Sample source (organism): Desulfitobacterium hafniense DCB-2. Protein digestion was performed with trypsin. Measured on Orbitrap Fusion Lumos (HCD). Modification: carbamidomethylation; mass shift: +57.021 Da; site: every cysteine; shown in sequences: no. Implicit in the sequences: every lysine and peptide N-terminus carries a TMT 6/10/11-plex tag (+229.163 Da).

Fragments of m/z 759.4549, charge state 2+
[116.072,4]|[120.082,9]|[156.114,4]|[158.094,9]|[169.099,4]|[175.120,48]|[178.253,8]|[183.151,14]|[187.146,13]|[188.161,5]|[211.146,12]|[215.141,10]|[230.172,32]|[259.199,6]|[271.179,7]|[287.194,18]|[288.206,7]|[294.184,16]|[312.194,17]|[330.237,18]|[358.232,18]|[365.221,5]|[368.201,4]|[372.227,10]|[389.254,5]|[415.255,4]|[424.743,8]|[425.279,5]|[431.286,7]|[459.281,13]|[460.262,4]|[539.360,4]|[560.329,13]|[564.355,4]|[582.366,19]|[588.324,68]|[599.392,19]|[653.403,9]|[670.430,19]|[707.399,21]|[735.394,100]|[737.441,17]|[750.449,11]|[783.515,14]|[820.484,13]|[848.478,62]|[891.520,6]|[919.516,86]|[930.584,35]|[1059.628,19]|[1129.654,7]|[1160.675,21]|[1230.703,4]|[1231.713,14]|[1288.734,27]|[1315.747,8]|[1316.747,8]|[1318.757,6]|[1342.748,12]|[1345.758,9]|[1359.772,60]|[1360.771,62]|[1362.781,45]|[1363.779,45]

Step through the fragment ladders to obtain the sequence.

The precursor m/z of 759.4549 at charge 2+ translates to a neutral mass of 1516.895 Da.

y ladder, starting at 19.018 for water plus a proton, read from the C-terminus:
y1 175.120: +156.102 = R
y2 288.206: +113.086 = L/I
y3 389.254: +101.048 = T
y5 599.392: +210.138 = a gap that may be L/I + P (this step gives no order)
y6 670.430: +71.038 = A
y7 783.515: +113.085 = L/I
y8 930.584: +147.069 = F
y9 1059.628: +129.044 = E
y10 1160.675: +101.047 = T
y11 1231.713: +71.038 = A
Taking the last y ion from MH+ leaves 286.19 = G with the terminal +229.16

b ladder as read from the N-terminus, with a proton (1.007) as the base:
b1 287.194: +286.187 = G with the terminal +229.16
b2 358.232: +71.038 = A
b3 459.281: +101.049 = T
b4 588.324: +129.043 = E
b5 735.394: +147.070 = F
b6 848.478: +113.084 = L/I
b7 919.516: +71.038 = A
b9 1129.654: +210.138 = a gap that may be L/I + P (this step gives no order)
b10 1230.703: +101.049 = T
Last b -> MH+ - H2O (whole peptide): 269.19 = a gap that may be L/I + R (this step gives no order)

These singly charged ions give only part of the sequence: GATEFLA{210.138}TLR. I and L are not distinguished.

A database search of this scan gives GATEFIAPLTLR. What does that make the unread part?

210.138 = PL (calculated 210.137)
The peptide's calculated mass is 1516.882 Da.

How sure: 99%
Identified fragments: 175.120: y1+; 288.206: y2+; 389.254: y3+; 599.392: y5+; 670.430: y6+; 783.515: y7+; 930.584: y8+; 1059.628: y9+; 1160.675: y10+; 1231.713: y11+; 287.194: b1+; 358.232: b2+; 459.281: b3+; 588.324: b4+; 735.394: b5+; 848.478: b6+; 919.516: b7+; 1129.654: b9+; 1230.703: b10+; 158.094: y1-NH3+; 271.179: y2-NH3+; 372.227: y3-NH3+; 582.366: y5-NH3+; 653.403: y6-NH3+; 259.199: a1+; 330.237: a2+; 431.286: a3+; 560.329: a4+; 707.399: a5+; 820.484: a6+; 891.520: a7+; 750.449: p-H2O++; 169.099: int AP; 183.151: int PL-CO; 187.146: int LT-CO; 211.146: int PL; 215.141: int LT; 294.184: int PLT-H2O; 312.194: int PLT; 425.279: int PLTL; 120.082: Imm-F; 230.172: cleaved tag